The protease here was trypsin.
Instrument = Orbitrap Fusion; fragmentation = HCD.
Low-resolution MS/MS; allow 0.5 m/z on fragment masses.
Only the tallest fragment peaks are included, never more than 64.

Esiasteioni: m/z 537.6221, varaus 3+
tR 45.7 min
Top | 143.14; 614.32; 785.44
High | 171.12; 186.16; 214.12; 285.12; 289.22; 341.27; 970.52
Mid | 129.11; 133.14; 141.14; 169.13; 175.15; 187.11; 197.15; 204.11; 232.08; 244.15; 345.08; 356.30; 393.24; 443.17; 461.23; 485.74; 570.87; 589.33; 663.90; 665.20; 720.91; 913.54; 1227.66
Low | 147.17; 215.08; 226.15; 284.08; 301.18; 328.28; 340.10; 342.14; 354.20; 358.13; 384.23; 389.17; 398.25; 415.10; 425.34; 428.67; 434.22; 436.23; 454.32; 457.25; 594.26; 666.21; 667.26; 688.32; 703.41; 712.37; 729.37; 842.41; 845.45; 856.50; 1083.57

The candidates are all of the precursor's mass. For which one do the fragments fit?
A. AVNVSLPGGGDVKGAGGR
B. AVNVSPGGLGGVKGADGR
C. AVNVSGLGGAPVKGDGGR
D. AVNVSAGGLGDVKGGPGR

C, AVNVSGLGGAPVKGDGGR. Ion types: b and y; matched: 11 for A, 10 for B, 24 for C and 14 for D.

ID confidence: 0.99
Peak identities:
143.14,a2
171.12,b2
175.15,y1
214.12,y2-H2O
232.08,y2
285.12,b3
289.22,y3
384.23,b4
393.24,y8^2
428.67,y9^2
443.17,y15^3 or y5-H2O
457.25,y10^2
461.23,y5
485.74,y11^2
570.87,y13^2
589.33,y6
614.32,y14^2
663.90,y15^2
688.32,y7
720.91,y16^2
785.44,y8
856.50,y9
913.54,y10
970.52,y11
1083.57,y12
1227.66,y14